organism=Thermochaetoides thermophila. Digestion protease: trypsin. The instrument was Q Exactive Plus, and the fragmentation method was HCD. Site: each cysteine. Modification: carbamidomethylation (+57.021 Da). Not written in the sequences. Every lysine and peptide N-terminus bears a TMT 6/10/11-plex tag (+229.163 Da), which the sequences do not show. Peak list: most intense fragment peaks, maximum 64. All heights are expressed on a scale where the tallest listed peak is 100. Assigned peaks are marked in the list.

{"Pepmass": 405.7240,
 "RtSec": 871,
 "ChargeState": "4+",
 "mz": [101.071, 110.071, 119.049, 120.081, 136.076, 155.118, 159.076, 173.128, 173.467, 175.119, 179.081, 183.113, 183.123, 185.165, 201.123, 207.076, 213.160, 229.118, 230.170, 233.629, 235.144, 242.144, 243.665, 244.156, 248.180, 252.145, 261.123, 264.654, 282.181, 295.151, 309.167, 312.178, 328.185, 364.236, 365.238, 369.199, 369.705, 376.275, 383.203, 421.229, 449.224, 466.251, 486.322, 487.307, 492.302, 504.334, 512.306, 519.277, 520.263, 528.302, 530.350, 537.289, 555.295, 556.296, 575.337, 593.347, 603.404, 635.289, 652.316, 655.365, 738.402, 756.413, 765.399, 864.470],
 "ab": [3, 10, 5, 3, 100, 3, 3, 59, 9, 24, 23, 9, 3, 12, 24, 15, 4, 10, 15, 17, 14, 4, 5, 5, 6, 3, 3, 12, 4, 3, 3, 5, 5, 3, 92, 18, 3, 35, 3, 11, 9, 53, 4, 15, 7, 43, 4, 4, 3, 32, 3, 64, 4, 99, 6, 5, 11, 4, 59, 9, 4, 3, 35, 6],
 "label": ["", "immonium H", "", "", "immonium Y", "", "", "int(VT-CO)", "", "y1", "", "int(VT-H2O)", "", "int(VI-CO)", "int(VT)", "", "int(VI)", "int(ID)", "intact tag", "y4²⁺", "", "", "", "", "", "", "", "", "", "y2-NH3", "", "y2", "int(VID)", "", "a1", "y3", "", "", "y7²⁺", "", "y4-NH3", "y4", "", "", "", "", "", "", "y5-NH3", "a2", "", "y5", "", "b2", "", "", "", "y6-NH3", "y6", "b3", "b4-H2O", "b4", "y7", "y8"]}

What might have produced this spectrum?
- YYVTVIDAPGHR [very strong]

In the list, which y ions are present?
y1, y2, y3, y4, y5, y6, y7 and y8.

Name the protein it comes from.
Elongation factor 1-alpha (CTHT_0012210, G0S136, Chaetomium thermophilum), residues 86 to 97.

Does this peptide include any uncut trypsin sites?
There are none.